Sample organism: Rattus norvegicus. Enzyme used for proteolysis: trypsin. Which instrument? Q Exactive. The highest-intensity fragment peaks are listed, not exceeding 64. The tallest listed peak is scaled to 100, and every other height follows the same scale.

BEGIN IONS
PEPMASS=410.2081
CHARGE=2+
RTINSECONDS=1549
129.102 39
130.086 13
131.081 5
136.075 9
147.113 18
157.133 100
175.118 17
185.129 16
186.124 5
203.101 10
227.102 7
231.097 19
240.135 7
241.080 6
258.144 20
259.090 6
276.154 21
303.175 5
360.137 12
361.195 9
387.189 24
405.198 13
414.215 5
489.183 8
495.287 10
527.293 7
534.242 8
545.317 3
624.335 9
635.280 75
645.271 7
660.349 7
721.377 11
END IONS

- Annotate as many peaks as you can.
  147.113 y1 +K | 276.154 y2 +E | 405.198 y3 +E | 534.242 y4 +E | 185.129 b2 +AI | 129.102 y1-H2O | 130.086 y1-NH3 | 258.144 y2-H2O | 387.189 y3-H2O | 157.133 a2 | 203.101 internal TE-CO | 231.097 internal TE | 241.080 internal EE-H2O | 259.090 internal EE | 360.137 internal TEE | 489.183 internal TEEE

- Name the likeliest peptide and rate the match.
  AITEEEK
Estimated confidence: confident, 99%

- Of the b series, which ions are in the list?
  b2.

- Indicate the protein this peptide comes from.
  Large ribosomal subunit protein eL13 (Rpl13, P41123), residues 168 to 174; the same sequence is also encoded elsewhere (other genes: 5).

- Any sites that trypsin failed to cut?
  No missed cleavages.

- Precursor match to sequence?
  theoretical_mz=410.2084; error=-0.6 ppm.